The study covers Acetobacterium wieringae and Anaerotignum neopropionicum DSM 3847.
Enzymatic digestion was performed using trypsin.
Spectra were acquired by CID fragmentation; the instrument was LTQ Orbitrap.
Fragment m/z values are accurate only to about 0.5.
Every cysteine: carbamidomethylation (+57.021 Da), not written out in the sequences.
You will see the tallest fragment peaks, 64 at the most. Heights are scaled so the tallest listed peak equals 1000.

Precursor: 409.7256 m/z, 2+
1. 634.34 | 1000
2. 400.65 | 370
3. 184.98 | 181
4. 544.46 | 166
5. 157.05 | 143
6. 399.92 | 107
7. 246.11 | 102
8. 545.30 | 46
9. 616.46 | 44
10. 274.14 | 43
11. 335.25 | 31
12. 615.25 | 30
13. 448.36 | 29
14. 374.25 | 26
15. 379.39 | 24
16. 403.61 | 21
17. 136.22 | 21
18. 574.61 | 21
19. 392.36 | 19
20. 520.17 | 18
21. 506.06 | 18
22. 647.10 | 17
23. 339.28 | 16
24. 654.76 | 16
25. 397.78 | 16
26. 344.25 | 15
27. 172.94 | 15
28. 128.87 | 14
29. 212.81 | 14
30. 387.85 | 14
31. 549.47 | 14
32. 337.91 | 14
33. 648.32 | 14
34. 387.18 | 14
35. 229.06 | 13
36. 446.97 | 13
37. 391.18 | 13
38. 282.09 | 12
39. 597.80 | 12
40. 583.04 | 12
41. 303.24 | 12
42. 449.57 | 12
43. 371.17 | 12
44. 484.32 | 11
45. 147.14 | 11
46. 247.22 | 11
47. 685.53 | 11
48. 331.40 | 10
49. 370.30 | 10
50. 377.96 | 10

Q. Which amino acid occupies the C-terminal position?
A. K (lysine).

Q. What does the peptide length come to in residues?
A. Residues: 8.

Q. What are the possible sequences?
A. AIGEIMGK
Confidence: very strong
Also possible: nothing close

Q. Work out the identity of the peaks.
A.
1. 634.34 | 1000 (y6)
2. 400.65 | 370 (precursor-H2O^2+)
3. 184.98 | 181 (b2)
4. 544.46 | 166 (none)
5. 157.05 | 143 (a2)
6. 399.92 | 107 (none)
7. 246.11 | 102 (none)
8. 545.30 | 46 (none)
9. 616.46 | 44 (y6-H2O)
10. 274.14 | 43 (none)
11. 335.25 | 31 (y3)
12. 615.25 | 30 (b6)
13. 448.36 | 29 (y4)
14. 374.25 | 26 (y7^2+)
15. 379.39 | 24 (none)
16. 403.61 | 21 (none)
17. 136.22 | 21 (none)
18. 574.61 | 21 (none)
19. 392.36 | 19 (none)
20. 520.17 | 18 (none)
21. 506.06 | 18 (none)
22. 647.10 | 17 (none)
23. 339.28 | 16 (none)
24. 654.76 | 16 (none)
25. 397.78 | 16 (none)
26. 344.25 | 15 (none)
27. 172.94 | 15 (none)
28. 128.87 | 14 (none)
29. 212.81 | 14 (none)
30. 387.85 | 14 (none)
31. 549.47 | 14 (none)
32. 337.91 | 14 (none)
33. 648.32 | 14 (none)
34. 387.18 | 14 (none)
35. 229.06 | 13 (none)
36. 446.97 | 13 (none)
37. 391.18 | 13 (none)
38. 282.09 | 12 (none)
39. 597.80 | 12 (none)
40. 583.04 | 12 (none)
41. 303.24 | 12 (none)
42. 449.57 | 12 (none)
43. 371.17 | 12 (none)
44. 484.32 | 11 (none)
45. 147.14 | 11 (none)
46. 247.22 | 11 (none)
47. 685.53 | 11 (none)
48. 331.40 | 10 (none)
49. 370.30 | 10 (none)
50. 377.96 | 10 (none)

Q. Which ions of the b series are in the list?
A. b2 and b6.